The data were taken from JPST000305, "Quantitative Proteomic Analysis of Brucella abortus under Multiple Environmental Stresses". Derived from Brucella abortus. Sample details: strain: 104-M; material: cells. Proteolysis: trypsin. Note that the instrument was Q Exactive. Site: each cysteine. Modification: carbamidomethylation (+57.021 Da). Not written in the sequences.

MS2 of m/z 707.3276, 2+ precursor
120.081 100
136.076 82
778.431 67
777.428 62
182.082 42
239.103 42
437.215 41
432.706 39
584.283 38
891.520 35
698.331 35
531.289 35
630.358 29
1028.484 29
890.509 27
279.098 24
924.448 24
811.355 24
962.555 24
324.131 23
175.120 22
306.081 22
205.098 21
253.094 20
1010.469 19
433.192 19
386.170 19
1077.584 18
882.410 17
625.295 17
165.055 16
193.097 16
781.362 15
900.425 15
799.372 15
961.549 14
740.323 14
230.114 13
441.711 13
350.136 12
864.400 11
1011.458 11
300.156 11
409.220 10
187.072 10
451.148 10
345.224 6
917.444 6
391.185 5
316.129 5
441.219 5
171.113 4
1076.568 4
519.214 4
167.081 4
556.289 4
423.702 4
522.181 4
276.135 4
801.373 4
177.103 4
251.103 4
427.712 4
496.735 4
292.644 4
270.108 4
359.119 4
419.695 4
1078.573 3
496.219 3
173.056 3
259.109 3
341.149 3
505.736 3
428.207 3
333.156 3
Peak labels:
- 120.08: immonium F
- 136.08: immonium Y
- 177.10: int FG-CO
- 182.08: y1
- 187.07: int DA
- 205.10: int FG
- 230.11: int TQ
- 239.10: y2
- 253.09: b2
- 276.14: int QF
- 300.16: int DAL
- 324.13: b3
- 333.16: int QFG
- 341.15: b6-NH3++
- 386.17: y3
- 391.19: b7-H2O++
- 409.22: a4
- 437.22: b4
- 441.71: b8-H2O++
- 496.22: y4-H2O
- 505.74: b9-H2O++
- 556.29: a5
- 584.28: b5
- 698.33: b6
- 781.36: b7-H2O
- 799.37: b7
- 882.41: b8-H2O
- 900.43: b8
- 1010.47: b9-H2O
- 1011.46: b9-NH3
- 1028.48: b9
Candidates, best first:
1. HDALFNTTQFGY	0.99
Mods: none
Chemical formula: C65H88N16O20
Calculated mass: 1412.6361 Da
Precursor mass error: +3.2 ppm
Intensity explained: 50%
Cleavages seen: 10 of 11
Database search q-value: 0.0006
Protein: Beta-ketoacyl synthase (BruAb1_0865, Q57DQ3)
Location: 142-153
Residues the ladder does not order: H1-D2